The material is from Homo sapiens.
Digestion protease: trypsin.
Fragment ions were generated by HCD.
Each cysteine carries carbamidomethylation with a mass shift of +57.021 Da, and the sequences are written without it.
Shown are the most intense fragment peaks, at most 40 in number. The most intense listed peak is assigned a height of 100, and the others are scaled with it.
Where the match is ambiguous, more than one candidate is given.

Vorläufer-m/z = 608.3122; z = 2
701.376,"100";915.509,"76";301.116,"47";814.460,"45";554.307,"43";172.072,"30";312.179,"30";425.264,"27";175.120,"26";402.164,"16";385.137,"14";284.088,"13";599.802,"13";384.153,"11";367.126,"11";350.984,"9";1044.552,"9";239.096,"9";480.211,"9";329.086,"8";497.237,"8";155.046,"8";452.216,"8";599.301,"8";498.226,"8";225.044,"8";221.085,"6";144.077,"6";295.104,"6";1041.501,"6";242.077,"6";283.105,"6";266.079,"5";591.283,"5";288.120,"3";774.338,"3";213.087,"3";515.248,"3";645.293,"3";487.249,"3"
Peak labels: 701.376 is y5; 915.509 is y7; 301.116 is b3; 814.460 is y6; 554.307 is y4; 172.072 is b2; 312.179 is y2; 425.264 is y3; 175.120 is y1; 402.164 is b4; 385.137 is b4-NH3; 284.088 is b3-NH3; 599.802 is p-NH3++; 384.153 is b4-H2O; 1044.552 is y8; 497.237 is b5-H2O; 155.046 is b2-NH3; 599.301 is p-H2O++; 498.226 is b5-NH3; 144.077 is a2; 1041.501 is b9; 283.105 is b3-H2O; 288.120 is int. GET; 774.338 is b7-NH3; 515.248 is b5; 645.293 is b6-NH3
Proposed sequence: NGETLFELHR (0.99)
Modifications: none | Elemental formula: C53H82N16O17 | Calculated monoisotopic mass: 1214.6044 Da | Matched intensity: 85% | Bonds covered: 8 of 9 | Source protein: Serine protease FAM111A (FAM111A, Q96PZ2) | Position in protein: 322-331 | Precursor neutral mass: 1214.610 Da